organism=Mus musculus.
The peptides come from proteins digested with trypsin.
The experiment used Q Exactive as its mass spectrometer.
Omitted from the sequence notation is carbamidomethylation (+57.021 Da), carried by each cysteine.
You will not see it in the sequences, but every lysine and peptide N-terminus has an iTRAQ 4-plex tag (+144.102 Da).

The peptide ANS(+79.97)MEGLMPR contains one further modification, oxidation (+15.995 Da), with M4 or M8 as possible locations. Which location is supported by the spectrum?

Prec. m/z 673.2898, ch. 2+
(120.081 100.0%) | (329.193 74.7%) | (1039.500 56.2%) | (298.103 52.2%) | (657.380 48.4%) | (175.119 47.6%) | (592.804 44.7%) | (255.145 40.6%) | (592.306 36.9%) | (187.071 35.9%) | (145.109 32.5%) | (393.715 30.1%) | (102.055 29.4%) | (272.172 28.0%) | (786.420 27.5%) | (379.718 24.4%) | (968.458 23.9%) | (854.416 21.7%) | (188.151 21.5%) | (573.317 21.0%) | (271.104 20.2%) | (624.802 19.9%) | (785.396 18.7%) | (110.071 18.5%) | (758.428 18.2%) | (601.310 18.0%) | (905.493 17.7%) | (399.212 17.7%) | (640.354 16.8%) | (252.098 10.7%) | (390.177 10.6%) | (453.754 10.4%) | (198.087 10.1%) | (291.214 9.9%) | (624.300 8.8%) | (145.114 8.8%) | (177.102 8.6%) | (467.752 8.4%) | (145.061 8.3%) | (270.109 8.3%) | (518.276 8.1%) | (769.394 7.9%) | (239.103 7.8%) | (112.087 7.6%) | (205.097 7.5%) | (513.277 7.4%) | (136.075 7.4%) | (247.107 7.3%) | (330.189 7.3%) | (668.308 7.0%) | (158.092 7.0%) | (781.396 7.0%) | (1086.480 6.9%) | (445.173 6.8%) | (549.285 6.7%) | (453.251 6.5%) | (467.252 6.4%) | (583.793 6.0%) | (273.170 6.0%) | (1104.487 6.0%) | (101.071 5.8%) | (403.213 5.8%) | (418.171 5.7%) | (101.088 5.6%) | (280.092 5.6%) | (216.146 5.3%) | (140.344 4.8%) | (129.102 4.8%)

The modification must be on M4, not on M8, to fit y3 at 403.213 and y5 at 573.317. Modification site M4, peptide ANS(+79.97)M(+15.99)EGLMPR.

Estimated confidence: 99%
Assignments: 175.119 = y1, 272.172 = y2, 403.213 = y3, 573.317 = y5, 216.146 = b1, 330.189 = b2, 158.092 = y1-17, 255.145 = y2-17, 785.396 = y7-64, 399.212 = b3-98, 188.151 = a1, 624.300 = precursor-98^2+, 102.055 = immonium E, 112.087 = immonium R-17, 145.109 = intact tag